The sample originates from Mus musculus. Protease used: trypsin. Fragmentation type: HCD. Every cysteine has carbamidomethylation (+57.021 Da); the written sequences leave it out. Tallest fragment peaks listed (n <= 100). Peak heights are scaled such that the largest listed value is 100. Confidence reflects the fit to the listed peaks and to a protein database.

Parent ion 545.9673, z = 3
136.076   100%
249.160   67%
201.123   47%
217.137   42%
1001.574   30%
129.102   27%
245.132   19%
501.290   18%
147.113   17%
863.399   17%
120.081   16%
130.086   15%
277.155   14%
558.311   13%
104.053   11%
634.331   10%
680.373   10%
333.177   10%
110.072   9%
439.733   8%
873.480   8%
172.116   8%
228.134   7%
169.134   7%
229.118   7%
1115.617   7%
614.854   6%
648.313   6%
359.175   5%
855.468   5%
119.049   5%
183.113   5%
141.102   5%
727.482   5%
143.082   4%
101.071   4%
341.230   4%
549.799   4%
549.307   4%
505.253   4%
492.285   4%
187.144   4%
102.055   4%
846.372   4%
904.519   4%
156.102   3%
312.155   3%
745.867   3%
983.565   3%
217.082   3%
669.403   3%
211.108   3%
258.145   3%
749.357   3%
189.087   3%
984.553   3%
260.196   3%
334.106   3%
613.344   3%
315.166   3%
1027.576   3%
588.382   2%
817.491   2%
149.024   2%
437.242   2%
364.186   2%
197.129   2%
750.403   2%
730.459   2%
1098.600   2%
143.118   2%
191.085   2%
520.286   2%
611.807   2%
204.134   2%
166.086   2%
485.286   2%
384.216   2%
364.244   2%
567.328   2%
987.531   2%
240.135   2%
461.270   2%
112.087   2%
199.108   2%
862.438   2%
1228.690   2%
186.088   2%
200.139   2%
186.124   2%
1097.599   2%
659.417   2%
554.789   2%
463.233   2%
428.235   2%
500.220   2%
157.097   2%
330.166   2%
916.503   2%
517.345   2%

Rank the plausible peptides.
YIMLNPSSRIKGEK [secure]

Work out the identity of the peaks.
m/z 147.113: y1
m/z 333.177: y3
m/z 461.270: y4
m/z 730.459: y6
m/z 817.491: y7
m/z 904.519: y8
m/z 1001.574: y9
m/z 501.290: y9++
m/z 1115.617: y10
m/z 558.311: y10++
m/z 1228.690: y11
m/z 614.854: y11++
m/z 680.373: y12++
m/z 277.155: b2
m/z 129.102: y1-H2O
m/z 130.086: y1-NH3
m/z 258.145: y2-H2O
m/z 315.166: y3-H2O
m/z 983.565: y9-H2O
m/z 984.553: y9-NH3
m/z 492.285: y9-H2O++
m/z 1097.599: y10-H2O
m/z 549.307: y10-H2O++
m/z 549.799: y10-NH3++
m/z 249.160: a2
m/z 186.124: int KG
m/z 200.139: int LN-CO
m/z 217.137: int IM-CO
m/z 228.134: int LN
m/z 245.132: int IM
m/z 359.175: int MLN
m/z 669.403: int PSSRIK
m/z 102.055: E immonium
m/z 104.053: M immonium
m/z 112.087: R-NH3 immonium
m/z 136.076: Y immonium
m/z 1098.600: y10-H2O 13C

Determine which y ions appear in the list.
y1, y3, y4, y6, y7, y8, y9, y10, y11 and y12.

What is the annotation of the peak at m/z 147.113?
At m/z 147.113 the ion is y1, which denotes the last residue (K), charge 1+.

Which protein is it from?
DNA topoisomerase 1 (Top1, Q04750), residues 428 to 441.